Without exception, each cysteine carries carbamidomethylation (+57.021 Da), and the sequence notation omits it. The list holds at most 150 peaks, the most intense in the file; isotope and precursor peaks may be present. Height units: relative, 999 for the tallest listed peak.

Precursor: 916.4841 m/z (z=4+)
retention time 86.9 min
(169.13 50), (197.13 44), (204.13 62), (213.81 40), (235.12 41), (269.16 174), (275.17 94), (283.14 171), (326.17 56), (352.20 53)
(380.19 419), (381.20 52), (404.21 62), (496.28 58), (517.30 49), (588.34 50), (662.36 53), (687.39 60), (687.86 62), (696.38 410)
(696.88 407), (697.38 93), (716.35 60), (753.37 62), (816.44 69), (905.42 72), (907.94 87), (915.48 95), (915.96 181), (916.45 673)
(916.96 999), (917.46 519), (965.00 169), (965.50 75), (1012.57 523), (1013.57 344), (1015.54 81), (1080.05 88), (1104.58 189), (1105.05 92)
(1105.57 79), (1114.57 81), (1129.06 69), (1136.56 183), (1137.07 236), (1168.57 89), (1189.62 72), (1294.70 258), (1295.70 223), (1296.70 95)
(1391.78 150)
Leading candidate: ELM[+15.9949]VQVHDTVPHTVNVVTAGNPPGQPIEVALEAGK [85%] or none of these [15%]
Elemental formula: C160H260N44O52S; Bond coverage: 10 of 34; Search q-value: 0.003; Protein match: Plastocyanin-like domain-containing protein (NSPZN2_160026, A0ABN7LIR6)
Assignments: [(204.13, "y2"), (275.17, "y3"), (326.17, "b3-CH4SO"), (404.21, "y4"), (517.30, "y5"), (588.34, "y6"), (687.39, "y7"), (716.35, "b6"), (753.37, "b21^3"), (816.44, "y8"), (1168.57, "b10")]

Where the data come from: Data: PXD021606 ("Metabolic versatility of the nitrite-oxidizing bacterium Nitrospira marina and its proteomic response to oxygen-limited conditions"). The sample was taken from Nitrospira marina Nb-295. Nitrospira marina Nb-295 genome was analysed and its physiology tested; the proteome was compared between cultures grown at atmospheric O2 (~200 µM) and O2-limiting conditions (~5.6 µM). Cells were harvested in exponential growth from replicate cultures of each treatment and analysed by shotgun proteomics with spectral counting. Conditions of this sample: strain: Nb-295; material: cells. The protease used was trypsin. Acquisition instrument: Q Exactive.